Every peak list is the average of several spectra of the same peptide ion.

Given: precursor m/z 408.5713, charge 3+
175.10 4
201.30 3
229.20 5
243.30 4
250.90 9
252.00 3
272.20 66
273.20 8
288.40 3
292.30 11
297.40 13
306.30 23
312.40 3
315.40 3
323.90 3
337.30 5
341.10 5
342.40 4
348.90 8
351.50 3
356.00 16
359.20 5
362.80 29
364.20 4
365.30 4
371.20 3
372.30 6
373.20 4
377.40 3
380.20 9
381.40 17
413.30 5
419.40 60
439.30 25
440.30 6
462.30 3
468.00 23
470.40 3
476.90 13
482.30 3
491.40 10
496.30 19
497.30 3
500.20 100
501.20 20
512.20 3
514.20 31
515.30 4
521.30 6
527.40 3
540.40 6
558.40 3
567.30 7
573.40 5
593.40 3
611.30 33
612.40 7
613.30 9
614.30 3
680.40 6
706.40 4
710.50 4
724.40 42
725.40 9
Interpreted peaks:
175.10: y1
272.20: y2
306.30: b6++
356.00: y6++
362.80: b7++
419.40: b8++
468.00: b9-H2O++
476.90: b9++
491.40: y9++
500.20: y4
501.20: y4 iso1
514.20: b5
515.30: b5 iso1
611.30: b6
612.40: b6 iso1
613.30: y5
614.30: y5 iso1
706.40: b7-H2O
724.40: b7
725.40: b7 iso1
Possible identities:
1. IEVATPLLDPR: 99%
PTMs: none; Theoretical neutral mass: 1222.6921 Da; Share of listed intensity explained: 67%; Bonds covered: 7 of 10; Source protein: Polyphosphate kinase (ppk, P0A7B1); Protein positions: 622-632; Residues the ladder does not order: I1-E2, V3-T5

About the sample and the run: The sample material stems from Escherichia coli. Fragmentation technique: CID. The fragment scans are low resolution (about ±0.5 m/z).